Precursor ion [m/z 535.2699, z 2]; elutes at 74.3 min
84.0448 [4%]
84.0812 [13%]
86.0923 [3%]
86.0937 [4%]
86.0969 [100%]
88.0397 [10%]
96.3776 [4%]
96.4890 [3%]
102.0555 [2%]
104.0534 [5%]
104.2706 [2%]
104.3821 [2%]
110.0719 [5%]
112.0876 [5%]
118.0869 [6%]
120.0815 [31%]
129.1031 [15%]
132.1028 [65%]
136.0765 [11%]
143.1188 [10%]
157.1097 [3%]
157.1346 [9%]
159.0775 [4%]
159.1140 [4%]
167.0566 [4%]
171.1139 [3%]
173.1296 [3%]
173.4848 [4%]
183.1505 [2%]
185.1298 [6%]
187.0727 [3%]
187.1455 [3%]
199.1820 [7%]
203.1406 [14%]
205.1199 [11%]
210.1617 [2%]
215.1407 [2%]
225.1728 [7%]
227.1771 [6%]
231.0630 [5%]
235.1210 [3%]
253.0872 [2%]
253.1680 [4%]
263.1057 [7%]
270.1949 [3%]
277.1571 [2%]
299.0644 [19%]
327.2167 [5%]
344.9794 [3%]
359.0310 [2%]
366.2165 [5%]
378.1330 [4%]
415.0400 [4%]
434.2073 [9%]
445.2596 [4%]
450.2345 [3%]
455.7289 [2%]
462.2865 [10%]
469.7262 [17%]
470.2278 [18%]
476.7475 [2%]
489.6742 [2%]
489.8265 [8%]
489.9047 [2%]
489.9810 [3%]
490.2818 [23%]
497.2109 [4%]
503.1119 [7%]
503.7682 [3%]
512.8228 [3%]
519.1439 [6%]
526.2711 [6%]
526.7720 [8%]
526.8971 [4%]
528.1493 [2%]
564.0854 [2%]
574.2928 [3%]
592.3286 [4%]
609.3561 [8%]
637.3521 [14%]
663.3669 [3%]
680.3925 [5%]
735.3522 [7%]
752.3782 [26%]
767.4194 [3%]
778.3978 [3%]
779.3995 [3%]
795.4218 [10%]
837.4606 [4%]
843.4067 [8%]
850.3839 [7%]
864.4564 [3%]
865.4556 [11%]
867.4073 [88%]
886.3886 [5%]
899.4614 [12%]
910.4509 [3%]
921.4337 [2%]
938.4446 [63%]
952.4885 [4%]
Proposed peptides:
* RLGYFDDAL, 99%
PTMs: none
Calculated monoisotopic mass: 1068.5240 Da
Intensity explained: 64%
Organism: Homo sapiens
Precursor neutral mass: 1068.525 Da
Order not shown by the fragments: R1-L2
Fragment assignments:
| m/z | ion |
|---|---|
| 86.0969 | imm. L/I |
| 88.0397 | imm. D |
| 112.0876 | imm. R-NH3 |
| 120.0815 | imm. F |
| 132.1028 | y1 |
| 136.0765 | imm. Y |
| 143.1188 | internal LG-CO |
| 159.0775 | internal DA-CO |
| 171.1139 | internal LG |
| 185.1298 | y2-H2O |
| 187.0727 | internal DA |
| 203.1406 | y2 |
| 231.0630 | internal DD |
| 253.1680 | b2-NH3 |
| 263.1057 | internal FD |
| 270.1949 | b2 |
| 327.2167 | b3 |
| 378.1330 | internal FDD |
| 434.2073 | b7 2+ |
| 462.2865 | a4 |
| 469.7262 | b8 2+ |
| 470.2278 | b8 2+ isotope |
| 490.2818 | b4 |
| 526.2711 | p-H2O 2+ |
| 609.3561 | a5 |
| 637.3521 | b5 |
| 735.3522 | b6-NH3 |
| 752.3782 | b6 |
| 850.3839 | b7-NH3 |
| 867.4073 | b7 |
| 910.4509 | a8 |
| 938.4446 | b8 |

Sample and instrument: Taxonomy: Homo sapiens. Conditions of this sample: run type: fraction series; strain: SK-N-MC expressing HLA-A*02:01; material: cells; health: Ewing sarcoma; treatment: interferon gamma; dose: 100 IU/mL; time: 24 h; extract: HLA class I peptides (bb7.2 immunoprecipitation); fraction: 5. Which protease was used? None; the peptides were measured undigested. Run on Orbitrap Fusion, fragmented with HCD.